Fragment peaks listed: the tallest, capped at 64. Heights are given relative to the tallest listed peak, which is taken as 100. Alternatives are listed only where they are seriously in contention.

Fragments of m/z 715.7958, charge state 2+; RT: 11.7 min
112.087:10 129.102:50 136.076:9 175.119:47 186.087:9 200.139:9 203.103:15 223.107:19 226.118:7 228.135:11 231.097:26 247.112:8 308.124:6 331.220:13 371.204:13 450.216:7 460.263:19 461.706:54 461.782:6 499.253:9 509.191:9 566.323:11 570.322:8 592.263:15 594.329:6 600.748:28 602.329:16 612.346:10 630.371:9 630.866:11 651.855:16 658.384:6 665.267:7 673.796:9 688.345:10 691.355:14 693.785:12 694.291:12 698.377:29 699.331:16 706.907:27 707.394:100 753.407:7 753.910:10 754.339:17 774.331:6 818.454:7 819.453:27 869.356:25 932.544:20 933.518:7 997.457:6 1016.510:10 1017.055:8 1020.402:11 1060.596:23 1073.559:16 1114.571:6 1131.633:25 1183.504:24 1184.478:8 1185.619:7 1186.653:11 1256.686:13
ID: TEYDMSEDERR, high, 99%
Mods: none | Monoisotopic mass: 1429.5780 Da | Mass error: -0.6 ppm | Cleavages seen: 6 of 10 | Organism: Akkermansia muciniphila | Residues the ladder does not order: Y3-D4, M5-D8
Peak identities:
y1 175.119
y2 331.220
y3 460.263
y7++ 461.706
y9++ 600.748
y10++ 665.267
b2 231.097
b4 509.191
y6-NH3 774.331
y8-NH3 1020.402
a2 203.103
R-NH3 immonium 112.087
Y immonium 136.076

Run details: The material is from Akkermansia muciniphila ATCC BAA-835. Sample details: strain: MucT (ATCC BAA-835); material: cells; medium: basal medium; treatment: vehicle control; time: 21 h. Proteins were digested with trypsin. Mass spectrometer: Orbitrap Exploris 480. Fragmentation method: HCD.